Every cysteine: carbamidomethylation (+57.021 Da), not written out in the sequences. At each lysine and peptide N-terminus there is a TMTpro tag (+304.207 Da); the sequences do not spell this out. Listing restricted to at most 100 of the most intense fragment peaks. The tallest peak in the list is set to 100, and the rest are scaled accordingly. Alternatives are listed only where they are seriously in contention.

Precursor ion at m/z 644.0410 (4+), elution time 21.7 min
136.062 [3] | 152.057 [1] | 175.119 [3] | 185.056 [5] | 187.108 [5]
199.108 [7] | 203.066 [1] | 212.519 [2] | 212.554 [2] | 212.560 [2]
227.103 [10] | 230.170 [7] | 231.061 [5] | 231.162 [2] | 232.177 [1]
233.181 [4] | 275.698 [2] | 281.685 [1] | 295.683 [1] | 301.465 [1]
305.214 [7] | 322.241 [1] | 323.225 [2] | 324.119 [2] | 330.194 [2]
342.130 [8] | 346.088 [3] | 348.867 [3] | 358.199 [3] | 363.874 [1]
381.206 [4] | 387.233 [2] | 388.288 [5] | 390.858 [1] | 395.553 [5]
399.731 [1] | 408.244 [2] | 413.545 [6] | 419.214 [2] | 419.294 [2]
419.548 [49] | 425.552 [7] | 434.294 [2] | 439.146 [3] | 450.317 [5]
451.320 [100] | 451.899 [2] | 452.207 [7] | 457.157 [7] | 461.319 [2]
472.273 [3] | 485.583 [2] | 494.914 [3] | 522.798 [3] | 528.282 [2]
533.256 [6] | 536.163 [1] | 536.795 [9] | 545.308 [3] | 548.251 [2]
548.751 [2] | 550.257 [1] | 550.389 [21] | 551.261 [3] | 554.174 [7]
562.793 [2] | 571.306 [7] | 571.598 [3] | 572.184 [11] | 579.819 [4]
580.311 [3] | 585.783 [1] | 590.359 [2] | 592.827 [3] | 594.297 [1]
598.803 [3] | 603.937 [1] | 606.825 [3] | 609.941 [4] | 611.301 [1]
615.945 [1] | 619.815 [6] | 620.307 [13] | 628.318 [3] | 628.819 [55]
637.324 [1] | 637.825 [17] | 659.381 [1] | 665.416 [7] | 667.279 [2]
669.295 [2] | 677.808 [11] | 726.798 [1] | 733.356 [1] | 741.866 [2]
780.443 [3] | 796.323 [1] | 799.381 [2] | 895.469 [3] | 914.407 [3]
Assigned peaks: 451.320 is y1, 550.389 is y2, 572.184 is internal PEDDD, 677.808 is b8-H3PO4++, 536.795 is b6-H3PO4++, 342.130 is internal DPE, 457.157 is internal DPED, 305.214 is tag ion, 665.416 is y3, 780.443 is y4, 346.088 is internal DDD, 472.273 is b5-H3PO4++, 895.469 is y5, 590.359 is b2, 408.244 is b4-H3PO4++, 434.294 is y1-NH3, 330.194 is b3-H3PO4++, 275.698 is y2++, 461.319 is b1, 231.162 is b1++, 324.119 is internal DPE-H2O, 295.683 is b2++, 390.858 is b6+++, 659.381 is b3-H3PO4, 726.798 is b8++, 585.783 is b6++
Call: RES(+79.97)RQES(+79.97)DPEDDDVK
How sure: firm
Modifications: phosphorylation on S3 and phosphorylation on S7 | Formula: C86[13C]14H165N25[15N]4O45P2 | Calculated monoisotopic mass: 2572.1341 Da | Matched intensity: 38% | Bonds covered: 9 of 14 | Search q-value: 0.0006 | Source protein: Pinin (Pnn, O35691) | Position in protein: 94-108 | Species: Mus musculus | Measured neutral mass: 2572.135 Da

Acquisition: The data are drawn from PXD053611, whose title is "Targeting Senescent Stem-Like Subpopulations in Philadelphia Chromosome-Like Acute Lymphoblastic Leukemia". Sampled organism(s): Mus musculus. Experimental condition: run type: fraction series; material: leukemia cells from xenograft; health: CRLF2-rearranged Ph-like B-cell acute lymphoblastic leukemia; treatment: ruxolitinib in vivo; extract: TiO2 phosphopeptide enrichment; mixed channels: ruxolitinib 0, 3, 7, 28, 56 days in two xenograft models; fraction: 6. Protease for the digest: trypsin. Run on Q Exactive HF, fragmented with HCD.